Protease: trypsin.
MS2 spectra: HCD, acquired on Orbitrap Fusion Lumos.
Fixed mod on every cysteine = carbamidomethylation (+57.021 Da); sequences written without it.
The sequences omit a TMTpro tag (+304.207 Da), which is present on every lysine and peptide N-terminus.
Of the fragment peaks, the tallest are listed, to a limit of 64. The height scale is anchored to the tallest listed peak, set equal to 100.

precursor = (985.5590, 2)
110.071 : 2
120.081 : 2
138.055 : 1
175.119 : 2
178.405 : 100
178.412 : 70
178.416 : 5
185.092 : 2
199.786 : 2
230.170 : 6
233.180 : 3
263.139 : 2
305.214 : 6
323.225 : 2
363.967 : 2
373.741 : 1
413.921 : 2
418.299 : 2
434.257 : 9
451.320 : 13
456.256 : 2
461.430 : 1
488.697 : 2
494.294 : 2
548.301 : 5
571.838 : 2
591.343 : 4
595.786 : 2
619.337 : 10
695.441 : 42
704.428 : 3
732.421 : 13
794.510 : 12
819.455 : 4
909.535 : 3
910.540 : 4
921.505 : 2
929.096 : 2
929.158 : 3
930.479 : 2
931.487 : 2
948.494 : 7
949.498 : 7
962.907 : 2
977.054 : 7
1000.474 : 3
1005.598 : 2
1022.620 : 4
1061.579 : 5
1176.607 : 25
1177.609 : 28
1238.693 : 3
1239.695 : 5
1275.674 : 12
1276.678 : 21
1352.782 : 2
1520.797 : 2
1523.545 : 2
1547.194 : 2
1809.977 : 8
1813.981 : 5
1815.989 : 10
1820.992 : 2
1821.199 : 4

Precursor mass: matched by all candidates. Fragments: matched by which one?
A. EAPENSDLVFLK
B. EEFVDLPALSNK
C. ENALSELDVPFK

Which one? C, ENALSELDVPFK. Number of matched b and y ions: 2 for A, 2 for B and 15 for C.

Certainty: almost certain
Interpreted peaks: {"120.081": "F immonium", "305.214": "whole tag", "434.257": "b1", "451.320": "y1", "548.301": "b2", "591.343": "a3", "619.337": "b3", "695.441": "y3", "704.428": "a4", "732.421": "b4", "794.510": "y4", "819.455": "b5", "909.535": "y5", "930.479": "b6-H2O", "931.487": "b6-H2O iso1", "948.494": "b6", "949.498": "b6 iso1", "1005.598": "y6-NH3", "1022.620": "y6", "1061.579": "b7", "1176.607": "b8", "1177.609": "b8 iso1", "1238.693": "y8", "1239.695": "y8 iso1", "1275.674": "b9"}